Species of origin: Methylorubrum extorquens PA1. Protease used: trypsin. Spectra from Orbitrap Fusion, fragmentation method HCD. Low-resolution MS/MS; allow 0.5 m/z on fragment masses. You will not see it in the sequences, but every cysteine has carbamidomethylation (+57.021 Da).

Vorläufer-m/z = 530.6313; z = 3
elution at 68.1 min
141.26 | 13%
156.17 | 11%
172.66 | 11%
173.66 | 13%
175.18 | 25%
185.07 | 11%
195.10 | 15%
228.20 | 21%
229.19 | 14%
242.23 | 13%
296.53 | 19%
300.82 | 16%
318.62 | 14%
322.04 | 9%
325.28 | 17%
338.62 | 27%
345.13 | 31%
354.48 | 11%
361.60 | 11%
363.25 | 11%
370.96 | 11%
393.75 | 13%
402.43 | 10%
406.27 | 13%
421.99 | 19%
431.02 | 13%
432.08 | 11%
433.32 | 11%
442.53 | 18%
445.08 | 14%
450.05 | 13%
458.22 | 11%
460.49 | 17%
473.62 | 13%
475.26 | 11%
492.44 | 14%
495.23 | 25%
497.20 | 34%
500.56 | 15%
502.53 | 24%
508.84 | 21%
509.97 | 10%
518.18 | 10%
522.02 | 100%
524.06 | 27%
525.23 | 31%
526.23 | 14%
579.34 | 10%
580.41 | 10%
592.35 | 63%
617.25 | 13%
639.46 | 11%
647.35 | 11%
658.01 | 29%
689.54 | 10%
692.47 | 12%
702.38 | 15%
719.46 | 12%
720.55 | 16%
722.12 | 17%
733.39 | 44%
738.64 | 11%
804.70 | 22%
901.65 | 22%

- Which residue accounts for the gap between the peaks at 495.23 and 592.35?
  A residue mass of 97.05, that of proline (P), matches the observed gap of 97.12.

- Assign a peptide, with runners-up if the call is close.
  1. APLNVPPPAGPSFGIR [98%]

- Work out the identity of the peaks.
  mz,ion
175.18,y1
345.13,y3
492.44,y4
579.34,y5
733.39,y7
901.65,y9
495.23,b5
592.35,b6
689.54,b7
497.20,b11-H2O++
393.75,b8++ or y8-H2O++

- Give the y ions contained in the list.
  y1, y3, y4, y5, y7 and y9.

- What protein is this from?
  Uncharacterized protein (TK0001_6202, A0A2N9AZL9), residues 72 to 87; it is shared, with other genes numbering 2.

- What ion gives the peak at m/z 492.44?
  What appears at m/z 492.44 is y4, namely the last 4 residues (FGIR), charge 1+.